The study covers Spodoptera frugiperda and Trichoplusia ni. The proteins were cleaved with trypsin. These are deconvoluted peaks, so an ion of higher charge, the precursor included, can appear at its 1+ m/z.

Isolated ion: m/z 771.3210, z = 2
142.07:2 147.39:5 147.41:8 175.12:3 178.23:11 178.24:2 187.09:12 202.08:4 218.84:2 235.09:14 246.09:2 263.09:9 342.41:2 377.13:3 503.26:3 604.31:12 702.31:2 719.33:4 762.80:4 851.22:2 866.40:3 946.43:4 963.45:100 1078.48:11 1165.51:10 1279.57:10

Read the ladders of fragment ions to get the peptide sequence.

At charge 2+, a precursor m/z of 771.3210 gives a neutral mass of 1540.627 Da.

Here is the y series, read from the C-terminus and starting from water plus a proton (19.018):
y1 175.12: +156.10 = R
y? 503.26: +328.14 = an open gap
y? 604.31: +101.05 = T
y? 719.33: +115.02 = D
y? 866.40: +147.07 = F
y? 963.45: +97.05 = P
y? 1078.48: +115.03 = D
y? 1165.51: +87.03 = S
Step from the final y ion to the whole peptide (MH+): 376.12 = an open gap

b ions read from the N-terminal end; the starting point is a proton (1.007):
b2 263.09: +262.08 = a gap that fits D + F, or M + M (order open)
b3 377.13: +114.04 = N

Putting the steps together: (262.08 Da)NSDPFDT(328.14 Da)R. This is not a full sequence.

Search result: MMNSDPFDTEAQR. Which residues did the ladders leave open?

262.08 = MM (calculated 262.081)
328.14 = EAQ (calculated 328.138)
Its calculated mass is 1540.629 Da, and the precursor gives 1540.627.

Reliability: 99%
What each peak is:
  175.12 y(1)
  503.26 y(4)
  604.31 y(5)
  719.33 y(6)
  866.40 y(7)
  963.45 y(8)
  1078.48 y(9)
  1165.51 y(10)
  263.09 b(2)
  377.13 b(3)
  702.31 y(6)-NH3
  946.43 y(8)-NH3
  235.09 a(2)
  202.08 internal-NS
  246.09 internal-MN